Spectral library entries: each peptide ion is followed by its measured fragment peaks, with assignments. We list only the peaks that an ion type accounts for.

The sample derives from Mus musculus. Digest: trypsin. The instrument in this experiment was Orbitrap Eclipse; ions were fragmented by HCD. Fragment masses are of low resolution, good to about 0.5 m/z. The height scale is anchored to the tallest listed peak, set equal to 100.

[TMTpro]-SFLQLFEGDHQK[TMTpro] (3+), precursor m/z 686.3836
  451.4 = 100.00 [y1]
  780.7 = 87.78 [b4]
  579.5 = 69.12 [y2]
  358.9 = 65.56 [y3++]
  680.9 = 61.17 [precursor-H2O+++]
  1342.1 = 55.94 [b9]
  539.5 = 55.77 [b2]
  652.6 = 53.60 [b3]
  893.7 = 50.67 [b5]
  716.5 = 35.36 [y3]
  888.7 = 27.49 [y5]
  1040.8 = 24.67 [b6]
  1164.8 = 23.45 [y7]
  509.5 = 21.44 [y6++]
  804.1 = 20.74 [b11++]
  452.5 = 19.78 [y1 iso1]
  392.4 = 19.62 [b1]
  580.6 = 18.18 [y2 iso1]
  583.0 = 17.76 [y7++]
  781.8 = 17.73 [b4 iso1]
  1169.9 = 17.00 [b7]
  1017.8 = 16.11 [y6]
  894.5 = 15.70 [b5 iso1]
  865.7 = 14.02 [a5]
  561.5 = 13.43 [y2-H2O]
  521.1 = 13.32 [b6++]
Confidence: 99%

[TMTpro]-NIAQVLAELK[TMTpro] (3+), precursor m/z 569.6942
  731.7 = 100.00 [b4]
  451.5 = 99.27 [y1]
  416.0 = 84.28 [b5++]
  366.4 = 73.97 [b4++]
  302.4 = 59.23 [b3++]
  564.5 = 51.12 [y2]
  830.7 = 48.73 [b5]
  532.4 = 45.14 [b2]
  603.6 = 44.14 [b3]
  764.6 = 41.11 [y4]
  693.6 = 39.01 [y3]
  732.7 = 32.96 [b4 iso1]
  472.6 = 26.81 [b6++]
  831.8 = 24.62 [b5 iso1]
  765.7 = 23.30 [y4 iso1]
  452.5 = 16.26 [y1 iso1]
  565.6 = 13.98 [y2 iso1]
  877.8 = 12.56 [y5]
  419.3 = 12.37 [b1]
  694.7 = 11.83 [y3 iso1]
  533.5 = 10.16 [b2 iso1]
  604.6 = 8.19 [b3 iso1]
  508.1 = 7.89 [b7++]
  878.8 = 7.46 [y5 iso1]
  675.6 = 7.29 [y3-H2O]
  943.7 = 5.83 [b6]
  703.6 = 4.71 [a4]
  504.4 = 3.76 [a2]
  1014.7 = 2.89 [b7]
  420.4 = 2.72 [b1 iso1]
  746.6 = 2.54 [y4-H2O]
  813.6 = 2.26 [b5-NH3]
Confidence: 99%